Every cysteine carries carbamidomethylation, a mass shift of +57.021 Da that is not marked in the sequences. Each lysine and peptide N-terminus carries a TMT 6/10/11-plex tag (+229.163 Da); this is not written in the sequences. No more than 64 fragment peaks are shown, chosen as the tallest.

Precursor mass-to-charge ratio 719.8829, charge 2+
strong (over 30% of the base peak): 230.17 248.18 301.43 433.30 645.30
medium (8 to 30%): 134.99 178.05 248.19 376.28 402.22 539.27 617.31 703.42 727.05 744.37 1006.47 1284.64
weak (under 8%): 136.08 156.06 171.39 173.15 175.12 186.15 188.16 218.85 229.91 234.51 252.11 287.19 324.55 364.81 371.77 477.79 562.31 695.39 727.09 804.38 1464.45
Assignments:
- 376.28: y1
- 433.30: y2
- 695.39: y4
- 287.19: b1
- 402.22: b2
- 645.30: b4
- 744.37: b5
- 1006.47: b7
- 617.31: a4
- 230.17: tag ion
Leading candidate: GDNEVFDGK (almost certain)
Modifications: only the fixed ones; Formula: C57[13C]8H101N13[15N]2O21; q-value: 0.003; Protein: 480-kDa ankyrinG (Ank3, W6PPR4); Protein positions: 3523-3531; Order not fixed by the main ion series: N3-E4, F6-D7

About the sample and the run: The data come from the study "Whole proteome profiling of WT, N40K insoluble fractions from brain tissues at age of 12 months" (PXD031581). The sample under study is from Mus musculus. Recorded for this sample: run type: fraction series; material: hippocampus; time: 12 months of age; extract: RIPA-insoluble fraction (8 M urea, 2% SDS); tmt mix: wild type and N40K transgenic; fraction: 25. Protein digestion was performed with trypsin. Spectra were acquired by HCD fragmentation; the instrument was Q Exactive HF.